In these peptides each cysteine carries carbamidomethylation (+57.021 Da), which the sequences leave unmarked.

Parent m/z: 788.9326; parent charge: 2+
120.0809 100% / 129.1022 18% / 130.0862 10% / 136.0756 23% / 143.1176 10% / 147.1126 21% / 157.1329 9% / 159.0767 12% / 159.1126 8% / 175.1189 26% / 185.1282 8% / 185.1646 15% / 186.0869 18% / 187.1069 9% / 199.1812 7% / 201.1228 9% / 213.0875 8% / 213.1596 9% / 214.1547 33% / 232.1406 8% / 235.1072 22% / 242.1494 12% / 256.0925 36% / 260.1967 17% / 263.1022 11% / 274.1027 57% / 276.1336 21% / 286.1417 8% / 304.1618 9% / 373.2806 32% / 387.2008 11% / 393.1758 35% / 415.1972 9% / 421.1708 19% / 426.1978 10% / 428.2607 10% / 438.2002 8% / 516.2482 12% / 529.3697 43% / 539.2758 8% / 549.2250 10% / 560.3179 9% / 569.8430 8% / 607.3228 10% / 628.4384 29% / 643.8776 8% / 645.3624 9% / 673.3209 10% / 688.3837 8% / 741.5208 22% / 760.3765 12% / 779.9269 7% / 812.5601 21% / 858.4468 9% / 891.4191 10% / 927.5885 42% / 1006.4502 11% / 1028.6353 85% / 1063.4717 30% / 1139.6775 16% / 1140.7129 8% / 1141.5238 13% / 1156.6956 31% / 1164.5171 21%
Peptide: ASDFQTDAIVGVLLK, 0.99
Modifications: none
Formula: C71H117N17O23
Theoretical neutral mass: 1575.8508 Da
Matched intensity: 63%
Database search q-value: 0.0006
Precursor neutral mass: 1575.851 Da
Termini: one end was not made by the enzyme
Residues the ladder does not order: A1-S2, G11-V12
Annotated peaks:
mz,ion
147.1126,y1
260.1967,y2
373.2806,y3
529.3697,y5
628.4384,y6
741.5208,y7
812.5601,y8
927.5885,y9
1028.6353,y10
1156.6956,y11
159.0767,b2
274.1027,b3
421.1708,b4
549.2250,b5
129.1022,y1-H2O
130.0862,y1-NH3
569.8430,y11-H2O(2+)
256.0925,b3-H2O
393.1758,a4
779.9269,parent-H2O(2+)
157.1329,internal AI-CO
185.1282,internal AI
185.1646,internal IV-CO
213.1596,internal IV
235.1072,internal DF-CO
263.1022,internal DF
276.1336,internal FQ
120.0809,imm(F)

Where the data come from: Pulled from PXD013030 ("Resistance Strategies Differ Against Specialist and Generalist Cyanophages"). Sample conditions: organism: Synechococcus; treatment: uninfected. Protease used: trypsin. The fragmentation method was HCD, and the measurements were made on Q Exactive.